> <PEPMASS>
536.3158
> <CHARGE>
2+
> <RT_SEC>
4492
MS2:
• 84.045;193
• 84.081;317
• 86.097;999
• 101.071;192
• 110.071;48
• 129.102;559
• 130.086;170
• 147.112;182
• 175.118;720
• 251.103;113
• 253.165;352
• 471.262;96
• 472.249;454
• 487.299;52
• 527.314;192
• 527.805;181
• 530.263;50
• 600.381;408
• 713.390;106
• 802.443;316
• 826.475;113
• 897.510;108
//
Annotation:
- 86.097: imm(L/I)
- 175.118: y1
- 253.165: b2-NH3
- 471.262: y9-NH3++
- 472.249: b4
- 487.299: y5
- 527.314: parent-H2O++
- 527.805: parent-NH3++
- 600.381: y6
- 713.390: b7
- 802.443: y8
- 826.475: b8
- 897.510: b9
Peptide candidates: {"LRSDIGALAR": "near certain, 99%"}
Mods: none; Precursor error: -2.4 ppm; Bond coverage: 6 of 9; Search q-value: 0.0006; From protein: Pyruvate carboxylase subunit B (pycB, Q88C37); Taxon: Pseudomonas putida

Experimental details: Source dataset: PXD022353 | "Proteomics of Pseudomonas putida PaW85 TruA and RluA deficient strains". The sample material stems from Pseudomonas putida KT2440. Sample conditions: strain: PaW85 (KT2440 isogenic); material: whole cells; genotype: rluA deletion; medium: M9 glucose + casamino acids; time: mid-log phase. Peptides were generated by digestion with trypsin. Mass spectrometer used: LTQ Orbitrap XL.